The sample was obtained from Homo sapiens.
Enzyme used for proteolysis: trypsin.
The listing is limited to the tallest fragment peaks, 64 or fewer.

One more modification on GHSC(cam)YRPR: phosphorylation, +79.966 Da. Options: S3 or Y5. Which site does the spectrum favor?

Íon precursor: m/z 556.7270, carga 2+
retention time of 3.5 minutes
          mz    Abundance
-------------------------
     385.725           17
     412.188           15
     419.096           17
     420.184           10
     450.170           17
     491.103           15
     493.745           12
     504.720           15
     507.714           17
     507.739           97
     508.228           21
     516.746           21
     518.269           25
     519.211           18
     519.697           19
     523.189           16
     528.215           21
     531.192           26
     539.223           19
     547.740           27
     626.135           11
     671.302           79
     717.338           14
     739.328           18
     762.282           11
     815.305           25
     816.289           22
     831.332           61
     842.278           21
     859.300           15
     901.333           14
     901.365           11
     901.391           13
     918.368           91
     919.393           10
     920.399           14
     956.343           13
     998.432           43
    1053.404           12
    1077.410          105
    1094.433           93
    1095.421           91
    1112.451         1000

The modification sits at Y5, so the peptide is GHSC(cam)Y(ph)RPR. Y5, not S3, is consistent with y4 at 671.302 and y5 at 831.332.

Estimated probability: 99%
Peak annotations:
1112.451 p
507.739 p-H3PO4 2+
918.368 y6
671.302 y4
831.332 y5
528.215 y7 2+
519.697 y7-NH3 2+
519.211 y7-H2O 2+
901.333 y6-NH3